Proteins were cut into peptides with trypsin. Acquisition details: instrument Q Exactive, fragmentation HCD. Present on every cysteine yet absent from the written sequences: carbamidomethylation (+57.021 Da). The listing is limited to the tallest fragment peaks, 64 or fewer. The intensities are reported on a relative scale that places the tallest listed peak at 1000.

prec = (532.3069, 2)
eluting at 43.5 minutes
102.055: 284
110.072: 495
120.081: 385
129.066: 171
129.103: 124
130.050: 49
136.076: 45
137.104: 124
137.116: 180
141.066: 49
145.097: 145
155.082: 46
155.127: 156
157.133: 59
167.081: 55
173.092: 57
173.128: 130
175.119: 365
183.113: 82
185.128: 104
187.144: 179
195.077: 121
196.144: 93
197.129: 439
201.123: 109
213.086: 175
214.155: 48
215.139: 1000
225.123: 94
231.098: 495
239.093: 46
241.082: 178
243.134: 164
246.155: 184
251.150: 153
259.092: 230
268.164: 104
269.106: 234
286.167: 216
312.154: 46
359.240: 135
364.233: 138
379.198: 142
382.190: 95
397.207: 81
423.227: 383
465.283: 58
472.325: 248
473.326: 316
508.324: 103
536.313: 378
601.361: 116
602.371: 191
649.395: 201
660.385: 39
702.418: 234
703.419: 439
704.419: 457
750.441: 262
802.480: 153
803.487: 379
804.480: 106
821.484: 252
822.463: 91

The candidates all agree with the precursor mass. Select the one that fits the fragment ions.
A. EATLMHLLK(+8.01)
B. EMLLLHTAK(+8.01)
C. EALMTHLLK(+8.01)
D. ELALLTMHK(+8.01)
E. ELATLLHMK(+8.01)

E.

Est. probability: 99%
Assigned peaks: 215.139 is a2, 110.072 is imm. H, 423.227 is y3, 536.313 is y4, 102.055 is a1, 750.441 is y6, 821.484 is y7, 286.167 is y2, 649.395 is y5, 137.116 is y1-H2O, 243.134 is b2, 155.127 is y1, 364.233 is int. LLH, 382.190 is int. LHM, 225.123 is b2-H2O, 397.207 is b4-H2O, 465.283 is int. TLLH